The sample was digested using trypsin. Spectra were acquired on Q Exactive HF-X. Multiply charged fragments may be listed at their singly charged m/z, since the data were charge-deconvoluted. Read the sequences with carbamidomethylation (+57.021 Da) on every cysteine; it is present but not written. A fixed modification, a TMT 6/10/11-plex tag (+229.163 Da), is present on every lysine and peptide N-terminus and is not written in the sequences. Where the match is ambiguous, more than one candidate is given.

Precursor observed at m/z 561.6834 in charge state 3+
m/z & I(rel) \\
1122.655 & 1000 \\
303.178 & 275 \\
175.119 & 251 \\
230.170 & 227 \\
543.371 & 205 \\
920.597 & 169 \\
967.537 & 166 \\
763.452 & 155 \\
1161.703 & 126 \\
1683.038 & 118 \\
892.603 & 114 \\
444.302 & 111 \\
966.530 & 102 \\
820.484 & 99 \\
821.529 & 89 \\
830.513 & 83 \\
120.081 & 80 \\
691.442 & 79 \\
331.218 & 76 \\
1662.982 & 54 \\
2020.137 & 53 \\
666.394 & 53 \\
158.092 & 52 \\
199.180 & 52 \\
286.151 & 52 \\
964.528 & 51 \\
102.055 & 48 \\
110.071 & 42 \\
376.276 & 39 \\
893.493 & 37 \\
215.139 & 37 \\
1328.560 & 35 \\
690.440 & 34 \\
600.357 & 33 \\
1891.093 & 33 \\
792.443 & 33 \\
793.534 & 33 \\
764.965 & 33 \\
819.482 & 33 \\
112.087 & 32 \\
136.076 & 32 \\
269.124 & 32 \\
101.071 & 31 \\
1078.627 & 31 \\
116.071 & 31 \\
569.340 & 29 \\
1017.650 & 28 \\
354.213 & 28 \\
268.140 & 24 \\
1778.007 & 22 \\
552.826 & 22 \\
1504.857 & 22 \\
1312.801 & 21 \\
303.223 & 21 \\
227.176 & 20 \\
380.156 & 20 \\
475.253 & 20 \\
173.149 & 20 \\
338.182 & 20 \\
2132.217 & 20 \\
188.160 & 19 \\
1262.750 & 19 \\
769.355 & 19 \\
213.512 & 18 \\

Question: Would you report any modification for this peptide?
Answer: No modifications to list.

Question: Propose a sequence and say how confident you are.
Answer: SFKVPPPTPVR (secure, 99%)

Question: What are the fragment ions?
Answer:
175.119 → y1+
569.340 → y5+
666.394 → y6+
763.452 → y7+
821.529 → b3+
920.597 → b4+
1017.650 → b5+
1312.801 → b8+
158.092 → y1-NH3+
354.213 → y3-NH3+
793.534 → a3+
892.603 → a4+
1683.038 → parent+
112.087 → imm. R-NH3
120.081 → imm. F
230.170 → intact tag